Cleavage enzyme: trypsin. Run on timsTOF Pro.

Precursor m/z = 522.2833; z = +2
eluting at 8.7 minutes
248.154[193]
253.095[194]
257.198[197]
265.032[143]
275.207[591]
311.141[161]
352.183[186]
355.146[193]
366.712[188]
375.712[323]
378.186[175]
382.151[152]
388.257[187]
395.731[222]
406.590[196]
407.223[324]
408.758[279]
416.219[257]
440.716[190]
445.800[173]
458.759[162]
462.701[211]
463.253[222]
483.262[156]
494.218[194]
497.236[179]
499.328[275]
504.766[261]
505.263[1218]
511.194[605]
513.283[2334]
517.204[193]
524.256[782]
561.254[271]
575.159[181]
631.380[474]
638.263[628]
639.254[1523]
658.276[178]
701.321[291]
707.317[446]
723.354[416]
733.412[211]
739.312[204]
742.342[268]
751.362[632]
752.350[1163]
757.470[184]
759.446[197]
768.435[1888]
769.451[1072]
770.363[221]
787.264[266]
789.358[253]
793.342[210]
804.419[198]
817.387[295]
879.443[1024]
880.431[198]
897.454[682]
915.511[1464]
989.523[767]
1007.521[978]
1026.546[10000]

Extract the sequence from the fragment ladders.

Converting the precursor at m/z 522.2833 (2+) to neutral mass gives 1042.552 Da.

Start at 19.018 (water plus a proton) and follow the y series from the C-terminus:
y2 275.207: +256.189 = tentatively K + K
y 631.380: +356.173 = a gap, not read here
y 768.435: +137.055 = H
y 915.511: +147.076 = F
The whole peptide (MH+) lies 128.05 above the last y ion, matching Q

So far the sequence reads QFH[356.173 Da][256.189 Da], with masses in place of the unread parts.

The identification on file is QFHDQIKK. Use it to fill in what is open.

DQI accounts for the 356.173 gap (calc. 356.170).
KK accounts for the 256.189 gap (calc. 256.190).
Calculated mass 1042.556 Da; observed 1042.552 Da.

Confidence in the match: almost certain, 99%
Fragment annotation: 257.198 -> y2-H2O | 275.207 -> y2 | 375.712 -> y6-H2O++ | 440.716 -> b7-NH3++ | 499.328 -> y4-NH3 | 511.194 -> b4-NH3 | 513.283 -> p-H2O++ | 631.380 -> y5 | 638.263 -> b5-H2O | 639.254 -> b5-NH3 | 751.362 -> b6-H2O | 768.435 -> y6 | 879.443 -> b7-H2O | 880.431 -> b7-NH3 | 897.454 -> b7 | 915.511 -> y7